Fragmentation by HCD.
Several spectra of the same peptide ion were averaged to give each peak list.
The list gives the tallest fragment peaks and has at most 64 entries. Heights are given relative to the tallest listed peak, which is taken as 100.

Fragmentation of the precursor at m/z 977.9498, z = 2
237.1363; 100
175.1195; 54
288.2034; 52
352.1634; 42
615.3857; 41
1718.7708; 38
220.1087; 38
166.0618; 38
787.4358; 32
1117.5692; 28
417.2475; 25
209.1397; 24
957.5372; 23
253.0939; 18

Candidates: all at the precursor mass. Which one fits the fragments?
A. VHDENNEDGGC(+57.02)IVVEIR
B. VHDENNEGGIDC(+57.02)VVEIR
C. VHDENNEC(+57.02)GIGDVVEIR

Which one? C, VHDENNEC(+57.02)GIGDVVEIR.

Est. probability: 0.99
Assignments:
mz,ion
175.1195,y1
209.1397,a2
237.1363,b2
253.0939,internal HD
288.2034,y2
352.1634,b3
417.2475,y3
615.3857,y5
787.4358,y7
957.5372,y9
1117.5692,y10
1718.7708,y15